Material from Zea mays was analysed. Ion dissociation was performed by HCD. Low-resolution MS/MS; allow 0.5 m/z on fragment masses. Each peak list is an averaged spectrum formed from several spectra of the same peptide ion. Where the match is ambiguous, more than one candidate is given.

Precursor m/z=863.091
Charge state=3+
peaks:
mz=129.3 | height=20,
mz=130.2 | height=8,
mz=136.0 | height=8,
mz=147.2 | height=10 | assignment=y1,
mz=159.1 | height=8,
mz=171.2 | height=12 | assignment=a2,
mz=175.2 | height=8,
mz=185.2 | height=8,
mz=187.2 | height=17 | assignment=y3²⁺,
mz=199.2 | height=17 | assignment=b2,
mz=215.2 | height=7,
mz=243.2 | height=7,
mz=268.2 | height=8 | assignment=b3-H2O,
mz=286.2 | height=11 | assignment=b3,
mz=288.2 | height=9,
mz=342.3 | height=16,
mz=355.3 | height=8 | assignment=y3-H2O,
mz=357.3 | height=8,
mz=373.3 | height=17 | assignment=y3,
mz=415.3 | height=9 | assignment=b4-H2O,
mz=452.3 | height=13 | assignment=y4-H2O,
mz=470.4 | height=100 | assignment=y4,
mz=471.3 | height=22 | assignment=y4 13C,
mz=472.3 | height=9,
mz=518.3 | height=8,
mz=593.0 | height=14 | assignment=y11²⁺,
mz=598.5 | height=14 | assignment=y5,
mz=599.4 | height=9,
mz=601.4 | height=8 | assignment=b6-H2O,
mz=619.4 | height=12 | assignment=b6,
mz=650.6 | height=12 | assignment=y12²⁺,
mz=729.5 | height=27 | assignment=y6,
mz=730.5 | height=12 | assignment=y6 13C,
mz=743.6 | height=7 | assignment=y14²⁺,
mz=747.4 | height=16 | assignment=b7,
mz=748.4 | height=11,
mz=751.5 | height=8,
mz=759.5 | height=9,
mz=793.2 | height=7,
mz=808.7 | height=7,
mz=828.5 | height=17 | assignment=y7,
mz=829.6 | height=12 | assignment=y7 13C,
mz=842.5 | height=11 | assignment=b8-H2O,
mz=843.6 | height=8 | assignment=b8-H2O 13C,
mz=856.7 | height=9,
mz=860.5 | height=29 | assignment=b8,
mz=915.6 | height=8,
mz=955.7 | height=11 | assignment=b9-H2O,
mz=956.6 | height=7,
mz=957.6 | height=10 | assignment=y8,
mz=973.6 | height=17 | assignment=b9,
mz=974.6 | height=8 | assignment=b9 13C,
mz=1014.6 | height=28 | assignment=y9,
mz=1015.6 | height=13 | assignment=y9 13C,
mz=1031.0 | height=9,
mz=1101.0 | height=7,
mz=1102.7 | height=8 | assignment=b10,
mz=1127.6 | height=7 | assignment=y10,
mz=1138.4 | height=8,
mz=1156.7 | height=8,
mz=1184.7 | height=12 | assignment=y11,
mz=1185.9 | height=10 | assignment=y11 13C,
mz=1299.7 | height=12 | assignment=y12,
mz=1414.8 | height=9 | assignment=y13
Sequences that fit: {"TPSFADQLIEADN(deam)GLGEVMKPPEK": "high"}
Elemental formula: C113H179N27O40S | Monoisotopic mass: 2586.2523 Da | Matched intensity: 72% | Bonds covered: 19 of 23